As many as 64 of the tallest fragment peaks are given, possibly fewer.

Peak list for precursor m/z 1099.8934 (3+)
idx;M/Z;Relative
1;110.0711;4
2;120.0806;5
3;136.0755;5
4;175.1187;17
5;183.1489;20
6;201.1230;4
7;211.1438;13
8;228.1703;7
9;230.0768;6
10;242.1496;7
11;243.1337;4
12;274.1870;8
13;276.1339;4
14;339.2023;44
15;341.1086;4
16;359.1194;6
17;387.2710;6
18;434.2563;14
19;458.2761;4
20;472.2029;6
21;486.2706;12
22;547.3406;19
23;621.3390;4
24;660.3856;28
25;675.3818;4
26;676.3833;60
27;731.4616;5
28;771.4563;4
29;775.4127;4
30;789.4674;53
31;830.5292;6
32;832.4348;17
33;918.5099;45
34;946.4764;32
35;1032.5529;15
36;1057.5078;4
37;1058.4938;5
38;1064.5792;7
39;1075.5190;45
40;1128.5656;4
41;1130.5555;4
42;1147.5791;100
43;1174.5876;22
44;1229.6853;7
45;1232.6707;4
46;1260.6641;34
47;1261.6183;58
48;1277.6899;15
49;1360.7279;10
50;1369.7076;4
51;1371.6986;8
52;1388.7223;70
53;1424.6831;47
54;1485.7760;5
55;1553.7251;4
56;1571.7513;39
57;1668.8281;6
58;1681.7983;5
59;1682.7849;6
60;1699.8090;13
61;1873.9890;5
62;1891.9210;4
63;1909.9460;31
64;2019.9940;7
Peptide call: (+304.21)-EIELENDLQPLQFYSVENGDC(+57.02)LLVR
How sure: 99%
Next best: none in contention
Modified residues: a TMTpro tag on the N-terminus and carbamidomethylation on C21; Chemical formula: C139[13C]7H230N34[15N]2O48S; Mass error: +0.7 ppm; Neutral mass: 3296.658 Da
Peak assignments: 120.0806: Imm-F, 136.0755: Imm-Y, 175.1187: y1, 183.1489: PL-CO internal, 211.1438: PL internal, 230.0768: ND internal, 242.1496: LQ internal, 243.1337: IE internal, 274.1870: y2, 276.1339: QF internal, 339.2023: LQP internal, 341.1086: END-H2O internal, 359.1194: END internal, 387.2710: y3, 434.2563: b1, 472.2029: LEND internal, 486.2706: PLQF internal, 547.3406: b2, 660.3856: y5, 676.3833: b3, 771.4563: b4-H2O, 775.4127: y6, 789.4674: b4, 832.4348: y7, 918.5099: b5, 946.4764: y8, 1032.5529: b6, 1057.5078: y9-H2O, 1058.4938: y9-NH3, 1075.5190: y9, 1130.5555: b7-NH3, 1147.5791: b7, 1174.5876: y10, 1232.6707: a8, 1260.6641: b8, 1261.6183: y11, 1360.7279: a9, 1371.6986: b9-NH3, 1388.7223: b9, 1424.6831: y12, 1485.7760: b10, 1571.7513: y13, 1681.7983: y14-H2O, 1682.7849: y14-NH3, 1699.8090: y14, 1873.9890: b13, 1891.9210: y16-H2O, 1909.9460: y16

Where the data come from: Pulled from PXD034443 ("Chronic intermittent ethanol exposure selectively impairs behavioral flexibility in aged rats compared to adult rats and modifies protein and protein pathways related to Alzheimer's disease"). Taxon: Rattus norvegicus. Sample conditions: material: hippocampus; time: aged (70 weeks old at start); tmt mix: ethanol gavage and water gavage rats; fraction: 17. The digestion used trypsin. Mass spectrometer: Q Exactive HF.